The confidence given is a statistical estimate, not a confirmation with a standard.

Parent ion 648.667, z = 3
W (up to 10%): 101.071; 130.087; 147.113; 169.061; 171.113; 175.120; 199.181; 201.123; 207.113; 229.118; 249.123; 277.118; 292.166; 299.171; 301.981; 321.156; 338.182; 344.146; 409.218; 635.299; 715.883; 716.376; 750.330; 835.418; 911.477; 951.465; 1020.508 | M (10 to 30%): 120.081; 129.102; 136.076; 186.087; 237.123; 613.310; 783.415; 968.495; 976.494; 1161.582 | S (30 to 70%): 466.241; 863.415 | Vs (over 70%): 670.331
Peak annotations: 101.071: immonium Q; 120.081: immonium F; 136.076: immonium Y; 171.113: internal-IG; 175.120: y1+; 186.087: internal-GQ; 201.123: internal-DL-CO; 229.118: internal-DL; 292.166: b2+; 299.171: internal-IGQ; 321.156: y2-NH3+; 338.182: y2+; 344.146: internal-EDV; 409.218: y3+; 466.241: y4+; 613.310: y5+; 635.299: b5+; 670.331: y6+; 750.330: b6+; 783.415: y7+; 835.418: a7+; 863.415: b7+; 911.477: y8+; 951.465: y9-NH3+; 968.495: y9+; 976.494: b8+; 1161.582: b10+
Sequences that fit:
1) YKEDVDLIGQLGFGAYR (near certain)
Modified residues: none
Chemical formula: C89H134N22O27
Calculated monoisotopic mass: 1942.9789 Da
Matched intensity: 82%
From protein: Beta-glucosidase 42 (BGLU42, Q9FIW4)
Location: 76-92
Species: Arabidopsis thaliana

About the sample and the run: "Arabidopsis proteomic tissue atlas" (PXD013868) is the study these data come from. Sample species: Arabidopsis thaliana. Sample details: strain: Columbia-0; genotype: wild type. Peptides were produced with trypsin as the protease. Fragment spectra were generated by HCD and measured on Q Exactive HF.